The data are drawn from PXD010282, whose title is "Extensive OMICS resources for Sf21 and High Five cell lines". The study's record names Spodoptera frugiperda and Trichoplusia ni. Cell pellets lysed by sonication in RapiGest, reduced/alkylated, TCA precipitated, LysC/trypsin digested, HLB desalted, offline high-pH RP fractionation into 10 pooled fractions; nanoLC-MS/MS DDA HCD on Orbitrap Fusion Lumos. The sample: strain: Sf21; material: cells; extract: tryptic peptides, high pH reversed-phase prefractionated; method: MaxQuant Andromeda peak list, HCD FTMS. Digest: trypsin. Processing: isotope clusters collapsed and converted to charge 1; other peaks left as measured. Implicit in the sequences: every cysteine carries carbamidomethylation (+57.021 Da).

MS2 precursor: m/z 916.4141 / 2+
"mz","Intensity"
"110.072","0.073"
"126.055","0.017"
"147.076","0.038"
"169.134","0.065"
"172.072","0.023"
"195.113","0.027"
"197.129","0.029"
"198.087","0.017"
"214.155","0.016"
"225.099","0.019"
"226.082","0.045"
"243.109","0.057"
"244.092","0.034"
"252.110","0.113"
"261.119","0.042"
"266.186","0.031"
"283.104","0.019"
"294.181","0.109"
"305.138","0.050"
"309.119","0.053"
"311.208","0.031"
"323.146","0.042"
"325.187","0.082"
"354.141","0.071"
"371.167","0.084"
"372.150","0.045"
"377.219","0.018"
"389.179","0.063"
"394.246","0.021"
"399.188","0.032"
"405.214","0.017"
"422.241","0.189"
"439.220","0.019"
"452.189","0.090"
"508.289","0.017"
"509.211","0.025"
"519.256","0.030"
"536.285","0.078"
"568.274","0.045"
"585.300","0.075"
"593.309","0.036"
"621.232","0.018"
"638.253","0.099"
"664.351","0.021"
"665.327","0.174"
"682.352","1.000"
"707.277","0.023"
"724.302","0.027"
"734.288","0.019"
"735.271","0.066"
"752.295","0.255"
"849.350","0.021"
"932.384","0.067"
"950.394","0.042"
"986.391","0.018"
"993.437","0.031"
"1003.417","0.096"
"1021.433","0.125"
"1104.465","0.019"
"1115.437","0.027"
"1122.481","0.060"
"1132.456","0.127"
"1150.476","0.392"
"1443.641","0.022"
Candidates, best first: {"HNAEGENPTAEPPVQNGA": "99%"}
Modifications: none
Error: +0.2 ppm
Intensity explained: 88%
Bond coverage: 14 of 17
Protein match: Lysine--tRNA ligase (LOC118273186, A0A9R0EMZ1)
Protein positions: 583-600
Neutral mass: 1830.814 Da
Annotation: 682.352: y7; 1150.476: b11; 752.295: b7; 422.241: internal PPVQ; 665.327: y7-NH3; 1132.456: b11-H2O; 1021.433: b10; 252.110: b2; 294.181: internal PPV; 638.253: b6; 1003.417: b10-H2O; 452.189: b4; 371.167: y4-H2O; 325.187: internal PVQ; 536.285: internal PPVQN; 585.300: y6; 110.072: immonium H; 932.384: b9-H2O; 735.271: b7-NH3; 169.134: internal PV-CO; 389.179: y4; 1122.481: a11; 243.109: y3-H2O; 305.138: b3-H2O; 568.274: y6-NH3; 372.150: y4-NH3; 261.119: y3; 323.146: b3; 950.394: b9; 147.076: y2; 244.092: y3-NH3; 399.188: internal PTAE; 993.437: a10; 197.129: internal PV; 195.113: internal PP; 724.302: a7; 509.211: b5; 172.072: internal NG; 1443.641: b14; 849.350: b8; 734.288: b7-H2O; 621.232: b6-NH3